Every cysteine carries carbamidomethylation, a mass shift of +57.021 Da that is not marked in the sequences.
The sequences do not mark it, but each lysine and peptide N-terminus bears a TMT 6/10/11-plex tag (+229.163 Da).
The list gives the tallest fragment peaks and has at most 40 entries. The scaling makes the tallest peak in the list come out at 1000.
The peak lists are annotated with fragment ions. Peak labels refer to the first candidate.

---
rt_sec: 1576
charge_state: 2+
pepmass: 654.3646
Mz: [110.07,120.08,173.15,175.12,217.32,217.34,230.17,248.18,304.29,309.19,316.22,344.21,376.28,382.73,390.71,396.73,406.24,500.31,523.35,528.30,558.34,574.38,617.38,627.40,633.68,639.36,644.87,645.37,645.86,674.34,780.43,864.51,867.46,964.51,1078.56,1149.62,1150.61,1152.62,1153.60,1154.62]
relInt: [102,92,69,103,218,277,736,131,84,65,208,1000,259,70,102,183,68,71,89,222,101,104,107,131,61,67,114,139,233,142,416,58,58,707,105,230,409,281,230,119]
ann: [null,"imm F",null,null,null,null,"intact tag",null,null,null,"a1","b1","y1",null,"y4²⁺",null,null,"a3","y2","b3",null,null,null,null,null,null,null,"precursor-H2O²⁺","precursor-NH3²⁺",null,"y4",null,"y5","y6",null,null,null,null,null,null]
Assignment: NPSPCFK
Certainty: confident, 99%
Chemical formula: C53[13C]8H96N12[15N]2O15S | Calculated monoisotopic mass: 1306.7109 Da | Error: +2.8 ppm | Matched intensity: 54% | Precursor neutral mass: 1306.715 Da

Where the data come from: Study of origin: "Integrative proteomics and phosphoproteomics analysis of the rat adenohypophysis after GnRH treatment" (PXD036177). The sample under study is from Rattus norvegicus. Recorded for this sample: material: adenohypophysis; multiplexed conditions: negative control and GnRH (gonadorelin) treated. Digestion enzyme: trypsin. Spectra from Q Exactive HF, fragmentation method HCD.